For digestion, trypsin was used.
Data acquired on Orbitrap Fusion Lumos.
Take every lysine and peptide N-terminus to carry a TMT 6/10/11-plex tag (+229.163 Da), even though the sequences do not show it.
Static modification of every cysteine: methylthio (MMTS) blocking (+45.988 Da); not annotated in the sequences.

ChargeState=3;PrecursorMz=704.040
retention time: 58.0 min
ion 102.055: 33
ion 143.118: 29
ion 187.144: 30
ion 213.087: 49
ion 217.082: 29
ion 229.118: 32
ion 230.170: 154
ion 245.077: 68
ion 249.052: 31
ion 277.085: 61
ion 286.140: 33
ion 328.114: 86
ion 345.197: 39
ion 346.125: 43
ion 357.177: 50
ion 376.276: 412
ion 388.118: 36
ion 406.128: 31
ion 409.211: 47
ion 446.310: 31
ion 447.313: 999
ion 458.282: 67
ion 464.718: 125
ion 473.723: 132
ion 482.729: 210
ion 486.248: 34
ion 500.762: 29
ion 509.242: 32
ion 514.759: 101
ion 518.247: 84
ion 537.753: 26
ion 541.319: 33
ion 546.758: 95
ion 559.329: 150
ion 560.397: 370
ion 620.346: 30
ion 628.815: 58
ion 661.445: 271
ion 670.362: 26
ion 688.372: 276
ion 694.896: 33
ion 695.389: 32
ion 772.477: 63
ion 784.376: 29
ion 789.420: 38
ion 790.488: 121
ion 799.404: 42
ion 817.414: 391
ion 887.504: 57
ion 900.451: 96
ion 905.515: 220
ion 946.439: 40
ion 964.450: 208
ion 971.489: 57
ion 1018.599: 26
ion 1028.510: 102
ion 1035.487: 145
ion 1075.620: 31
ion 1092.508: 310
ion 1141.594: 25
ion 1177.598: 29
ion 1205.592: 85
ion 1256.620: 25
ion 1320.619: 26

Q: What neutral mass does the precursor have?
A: With 1.00728 as the proton mass, (m/z − 1.00728) × 3 = 2109.098 Da.

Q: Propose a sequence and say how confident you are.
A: N(deam)LTEEM(ox)AGLDETIAK
Conf.: 0.99
Close rivals: none found

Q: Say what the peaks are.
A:
| m/z | ion |
|---|---|
| 102.055 | Imm-E |
| 217.082 | internal DE-28 |
| 229.118 | internal LD |
| 230.170 | whole tag |
| 245.077 | internal DE |
| 277.085 | internal EM(ox) |
| 286.140 | internal GLD |
| 328.114 | internal DET-18 |
| 345.197 | b1 |
| 346.125 | internal DET |
| 357.177 | internal AGLD |
| 376.276 | y1 |
| 388.118 | internal EEM(ox)-18 |
| 406.128 | internal EEM(ox) |
| 447.313 | y2 |
| 458.282 | b2 |
| 541.319 | b3-18 |
| 559.329 | b3 |
| 560.397 | y3 |
| 661.445 | y4 |
| 670.362 | b4-18 |
| 688.372 | b4 |
| 772.477 | y5-18 |
| 789.420 | a5 |
| 790.488 | y5 |
| 799.404 | b5-18 |
| 817.414 | b5 |
| 887.504 | y6-18 |
| 900.451 | b6-64 |
| 905.515 | y6 |
| 946.439 | b6-18 |
| 964.450 | b6 |
| 971.489 | b7-64 |
| 1018.599 | y7 |
| 1028.510 | b8-64 |
| 1035.487 | b7 |
| 1075.620 | y8 |
| 1092.508 | b8 |
| 1141.594 | b9-64 |
| 1177.598 | a9 |
| 1205.592 | b9 |
| 1256.620 | b10-64 |
| 1320.619 | b10 |

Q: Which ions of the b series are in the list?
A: b1, b2, b3, b4, b5, b6, b7, b8, b9 and b10.

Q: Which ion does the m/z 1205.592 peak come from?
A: m/z: 1205.592 | Ion: b9 | Description: the first 9 residues (NLTEEMAGL), charge 1+

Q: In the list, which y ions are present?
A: y1, y2, y3, y4, y5, y6, y7 and y8.